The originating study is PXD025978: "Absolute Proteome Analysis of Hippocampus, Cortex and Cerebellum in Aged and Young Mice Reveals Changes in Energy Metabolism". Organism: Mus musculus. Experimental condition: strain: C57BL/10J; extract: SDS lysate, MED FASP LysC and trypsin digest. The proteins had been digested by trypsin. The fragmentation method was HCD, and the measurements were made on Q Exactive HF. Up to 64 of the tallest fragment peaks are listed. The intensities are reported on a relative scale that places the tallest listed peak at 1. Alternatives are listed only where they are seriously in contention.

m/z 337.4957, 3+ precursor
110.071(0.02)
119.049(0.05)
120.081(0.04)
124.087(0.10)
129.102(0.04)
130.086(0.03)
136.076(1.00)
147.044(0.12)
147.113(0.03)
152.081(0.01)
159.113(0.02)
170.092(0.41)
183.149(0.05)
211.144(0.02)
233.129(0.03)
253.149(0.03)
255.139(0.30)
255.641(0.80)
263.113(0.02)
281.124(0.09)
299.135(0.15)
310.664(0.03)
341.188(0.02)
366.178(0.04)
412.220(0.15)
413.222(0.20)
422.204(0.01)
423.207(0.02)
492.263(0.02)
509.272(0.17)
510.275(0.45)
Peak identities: 147.113 y1 +K, 253.149 y4^2+ +VRC, 310.664 y5^2+ +D, 129.102 y1-H2O, 130.086 y1-NH3, 366.178 y6-H2O^2+, 120.081 Imm-F
Sequence: NFEDVRCK
Confidence in the match: 0.90
PTMs: none | Calculated monoisotopic mass: 1009.4651 Da | Intensity explained: 5% | Source protein: Transmembrane protein 9B (Tmem9b, Q9JJR8) | Location: 37-44 | Organism: Mus musculus | Measured neutral mass: 1009.465 Da | Residues whose order the peaks leave open: N1-E3, V5-C7